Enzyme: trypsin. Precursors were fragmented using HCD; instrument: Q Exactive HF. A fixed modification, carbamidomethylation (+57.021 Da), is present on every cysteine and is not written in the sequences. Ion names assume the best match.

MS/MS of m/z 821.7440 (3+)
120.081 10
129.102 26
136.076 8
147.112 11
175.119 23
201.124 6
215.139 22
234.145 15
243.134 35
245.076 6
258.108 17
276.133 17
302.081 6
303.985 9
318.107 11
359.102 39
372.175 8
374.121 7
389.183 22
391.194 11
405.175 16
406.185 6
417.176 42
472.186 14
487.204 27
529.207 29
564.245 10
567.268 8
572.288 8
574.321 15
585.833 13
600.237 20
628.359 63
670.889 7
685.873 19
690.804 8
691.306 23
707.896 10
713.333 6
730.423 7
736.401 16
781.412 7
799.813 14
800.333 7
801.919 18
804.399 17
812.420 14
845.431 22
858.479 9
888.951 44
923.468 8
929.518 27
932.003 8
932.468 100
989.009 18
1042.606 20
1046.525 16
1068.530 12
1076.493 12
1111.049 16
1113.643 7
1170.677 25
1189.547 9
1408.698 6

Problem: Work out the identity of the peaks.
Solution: y1 at 175.12, int IS at 201.12, a2 at 215.14, b2 at 243.13, int ED at 245.08, b3 at 372.18, int EED at 374.12, b4 at 487.20, y12++ at 628.36, y13++ at 685.87, y14++ at 736.40, y15++ at 801.92, y16++ at 845.43, y17++ at 888.95, y18-H2O++ at 923.47, y18++ at 932.47, y19++ at 989.01, y20++ at 1046.53, y21++ at 1111.05

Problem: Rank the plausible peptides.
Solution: LEEDISSSMTN(deam)STAASRPPVTLR (confidence 98%)

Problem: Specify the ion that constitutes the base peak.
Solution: The peak at m/z 932.468 is assigned to y18++, which represents the last 18 residues (SSSMTNSTAASRPPVTLR), charge 2+.

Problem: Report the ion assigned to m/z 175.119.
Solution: m/z 175.119 represents y1, namely the last residue (R), charge 1+.